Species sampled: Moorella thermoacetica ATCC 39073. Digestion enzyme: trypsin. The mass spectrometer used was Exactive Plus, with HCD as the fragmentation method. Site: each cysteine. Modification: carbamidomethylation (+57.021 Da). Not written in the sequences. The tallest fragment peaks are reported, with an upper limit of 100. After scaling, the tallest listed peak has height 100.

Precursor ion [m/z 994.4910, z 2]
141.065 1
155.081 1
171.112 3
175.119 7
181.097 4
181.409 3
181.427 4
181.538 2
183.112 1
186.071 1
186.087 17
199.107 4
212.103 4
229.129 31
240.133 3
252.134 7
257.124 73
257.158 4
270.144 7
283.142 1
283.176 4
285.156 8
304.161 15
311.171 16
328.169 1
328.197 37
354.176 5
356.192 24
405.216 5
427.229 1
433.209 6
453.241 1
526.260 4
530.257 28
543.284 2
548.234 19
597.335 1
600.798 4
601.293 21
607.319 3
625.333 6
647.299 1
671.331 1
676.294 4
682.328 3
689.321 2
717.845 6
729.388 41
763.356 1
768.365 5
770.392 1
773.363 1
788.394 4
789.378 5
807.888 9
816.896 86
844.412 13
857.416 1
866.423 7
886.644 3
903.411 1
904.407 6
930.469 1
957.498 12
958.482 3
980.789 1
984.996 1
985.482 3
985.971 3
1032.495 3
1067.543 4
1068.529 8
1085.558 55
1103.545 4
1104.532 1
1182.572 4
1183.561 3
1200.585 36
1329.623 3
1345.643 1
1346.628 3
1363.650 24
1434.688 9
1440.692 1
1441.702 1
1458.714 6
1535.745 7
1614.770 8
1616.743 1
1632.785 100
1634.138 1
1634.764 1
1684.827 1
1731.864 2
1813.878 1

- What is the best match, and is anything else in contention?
  * AGGAVPTAYDQIDKAPEER [0.99]

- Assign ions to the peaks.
  y14 (1632.79), y14^2 (816.90), b4 (257.12), y9 (1085.56), y6 (729.39), a5 (328.20), y10 (1200.59), a4 (229.13), y4 (530.26), y11 (1363.65), b5 (356.19), y5 (601.29), PTAYD internal (548.23), b3 (186.09), y2 (304.16), y7 (844.41), y8 (957.50), y12 (1434.69), y14-18^2 (807.89), y14-18 (1614.77), GGAV internal (285.16), y9-17 (1068.53), y1 (175.12), y15^2 (866.42), PTA internal (270.14), y13 (1535.75), PTA-18 internal (252.13), y3 (433.21), b15 (1458.71), b8 (625.33), y12^2 (717.85), y13^2 (768.37), PT-18 internal (181.10), b9 (788.39), y10-18 (1182.57), y9-18 (1067.54), PTAYDQ internal (676.29), PT internal (199.11), y10^2 (600.80), b8-18 (607.32), precursor-17^2 (985.97), AV internal (171.11), y11^2 (682.33), y10-17 (1183.56), precursor-18^2 (985.48), y11-17 (1346.63), y9^2 (543.28), y15 (1731.86), b10 (903.41), a8 (597.34), b15-17 (1441.70), b6 (453.24), b18 (1813.88), y17^2 (930.47), y15-18^2 (857.42), y11-18 (1345.64), b17 (1684.83)

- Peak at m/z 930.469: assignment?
  m/z 930.469, ion y17^2, the last 17 residues (GAVPTAYDQIDKAPEER), charge 2+.

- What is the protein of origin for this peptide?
  Elongation factor Tu (tuf, Q2RFP5), residues 39 to 57 (not unique: other genes encoding it, 1).

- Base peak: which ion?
  m/z 1632.785 is y14: the last 14 residues (PTAYDQIDKAPEER), charge 1+.